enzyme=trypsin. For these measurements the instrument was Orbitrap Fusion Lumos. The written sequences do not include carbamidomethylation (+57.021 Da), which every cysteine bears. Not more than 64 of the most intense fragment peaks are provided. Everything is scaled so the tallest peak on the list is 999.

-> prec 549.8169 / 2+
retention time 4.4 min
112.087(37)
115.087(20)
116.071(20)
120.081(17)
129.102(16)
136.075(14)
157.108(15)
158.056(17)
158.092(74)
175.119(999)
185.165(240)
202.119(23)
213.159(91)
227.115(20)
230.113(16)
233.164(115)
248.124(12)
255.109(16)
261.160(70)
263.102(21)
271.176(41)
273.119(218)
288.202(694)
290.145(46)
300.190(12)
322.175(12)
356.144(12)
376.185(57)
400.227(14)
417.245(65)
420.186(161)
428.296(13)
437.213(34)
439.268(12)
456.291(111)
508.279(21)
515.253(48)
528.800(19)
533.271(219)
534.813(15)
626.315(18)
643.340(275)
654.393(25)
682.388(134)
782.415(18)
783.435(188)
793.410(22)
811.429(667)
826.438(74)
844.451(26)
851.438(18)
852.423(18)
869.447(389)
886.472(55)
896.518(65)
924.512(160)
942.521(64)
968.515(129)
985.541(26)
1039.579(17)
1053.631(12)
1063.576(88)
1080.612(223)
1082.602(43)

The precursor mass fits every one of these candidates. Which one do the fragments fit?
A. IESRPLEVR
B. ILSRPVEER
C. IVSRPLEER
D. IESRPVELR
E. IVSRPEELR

E - IVSRPEELR. b and y ions matched to peaks: 3 for A, 3 for B, 10 for C, 7 for D and 14 for E.

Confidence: 99%
Assigned peaks: immonium R-NH3 at 112.09, y(1)-H2O at 157.11, y(1)-NH3 at 158.09, y(1) at 175.12, a(2) at 185.17, b(2) at 213.16, y(2)-NH3 at 271.18, y(2) at 288.20, b(3) at 300.19, y(5) 2+ at 322.18, internal PEE at 356.14, y(6) 2+ at 400.23, y(3) at 417.25, a(4) at 428.30, b(4)-NH3 at 439.27, b(4) at 456.29, y(5)-NH3 at 626.32, y(5) at 643.34, a(6) at 654.39, b(6) at 682.39, y(6)-NH3 at 782.42, a(7) at 783.44, b(7) at 811.43, y(7)-NH3 at 869.45, y(7) at 886.47, a(8) at 896.52, b(8) at 924.51, y(8)-NH3 at 968.52, y(8) at 985.54